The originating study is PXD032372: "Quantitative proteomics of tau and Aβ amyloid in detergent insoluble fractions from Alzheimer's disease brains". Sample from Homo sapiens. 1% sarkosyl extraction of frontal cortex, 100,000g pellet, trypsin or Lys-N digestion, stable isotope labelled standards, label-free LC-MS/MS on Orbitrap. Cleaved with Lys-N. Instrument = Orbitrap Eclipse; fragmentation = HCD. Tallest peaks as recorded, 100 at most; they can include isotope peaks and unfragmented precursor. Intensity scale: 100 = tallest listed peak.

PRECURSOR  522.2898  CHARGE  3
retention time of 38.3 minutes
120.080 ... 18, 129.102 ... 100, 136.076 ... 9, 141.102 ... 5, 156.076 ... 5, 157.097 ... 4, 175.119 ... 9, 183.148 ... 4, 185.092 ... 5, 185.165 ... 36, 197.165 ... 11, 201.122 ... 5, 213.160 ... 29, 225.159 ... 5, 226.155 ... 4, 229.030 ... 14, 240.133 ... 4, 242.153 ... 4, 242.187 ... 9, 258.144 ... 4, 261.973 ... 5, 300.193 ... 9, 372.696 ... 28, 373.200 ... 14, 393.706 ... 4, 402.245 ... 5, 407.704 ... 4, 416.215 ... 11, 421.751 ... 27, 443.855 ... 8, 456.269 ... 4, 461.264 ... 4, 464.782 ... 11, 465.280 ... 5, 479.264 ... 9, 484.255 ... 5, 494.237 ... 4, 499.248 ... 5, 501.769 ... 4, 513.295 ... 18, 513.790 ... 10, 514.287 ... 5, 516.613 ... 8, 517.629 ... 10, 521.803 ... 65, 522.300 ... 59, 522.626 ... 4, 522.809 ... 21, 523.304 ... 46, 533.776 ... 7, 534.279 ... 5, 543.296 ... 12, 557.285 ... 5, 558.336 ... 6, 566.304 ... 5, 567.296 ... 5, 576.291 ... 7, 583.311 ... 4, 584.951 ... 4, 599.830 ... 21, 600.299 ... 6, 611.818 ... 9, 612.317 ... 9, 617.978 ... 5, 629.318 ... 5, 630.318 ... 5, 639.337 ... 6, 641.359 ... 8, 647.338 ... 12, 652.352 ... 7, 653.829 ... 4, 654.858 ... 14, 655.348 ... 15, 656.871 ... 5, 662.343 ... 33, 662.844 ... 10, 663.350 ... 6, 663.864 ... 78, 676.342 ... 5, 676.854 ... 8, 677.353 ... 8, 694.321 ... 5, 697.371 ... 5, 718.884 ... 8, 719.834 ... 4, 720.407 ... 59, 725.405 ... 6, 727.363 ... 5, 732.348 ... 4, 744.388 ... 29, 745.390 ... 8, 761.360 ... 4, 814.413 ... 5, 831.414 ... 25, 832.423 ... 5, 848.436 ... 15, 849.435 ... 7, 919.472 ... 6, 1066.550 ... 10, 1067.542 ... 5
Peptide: KLTGVFAPRPSTGPH - 99%
Chemical formula: C71H113N21O19
Calculated monoisotopic mass: 1563.8522 Da
Precursor mass error: -2.9 ppm
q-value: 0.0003
Precursor neutral mass: 1563.848 Da
Interpreted peaks: imm. F at 120.080; y1 at 156.076; b2-17 at 225.159; b2 at 242.187; precursor-17^3 at 516.613; y10^2 at 533.776; y10^2+i at 534.279; y11^2 at 583.311; y12^2 at 611.818; y12^2+i at 612.317; y13-17^2 at 653.829; b13^2 at 656.871; y13^2 at 662.343; y13^2+i at 662.844; y13^2+2i at 663.350; y14^2 at 718.884; y8-17 at 831.414; y8-17+i at 832.423; y8 at 848.436; y8+i at 849.435; y9 at 919.472; y10 at 1066.550